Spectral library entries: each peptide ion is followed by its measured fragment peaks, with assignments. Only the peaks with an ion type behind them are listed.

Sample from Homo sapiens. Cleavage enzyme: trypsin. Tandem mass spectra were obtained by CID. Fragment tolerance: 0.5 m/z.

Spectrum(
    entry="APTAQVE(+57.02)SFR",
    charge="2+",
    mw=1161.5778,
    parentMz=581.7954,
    MZ=[409.33,410.37,469.34,497.94,537.45,546.49,573.00,595.36,596.40,694.43,695.52,754.52,822.55,823.57,893.61,894.69,994.60],
    i=[18.2,5.1,15.3,19.5,5.5,32.2,100.0,15.6,5.2,20.1,7.2,13.2,18.1,11.1,11.1,5.5,12.8],
    ion=["y3","y3 13C","b5","y8^2","y9-H2O^2","y9^2","parent-H2O^2","y4","y4 13C","y5","y5 13C","b7","y6","y6 13C","y7","y7 13C","y8"]
)
P(correct): 0.90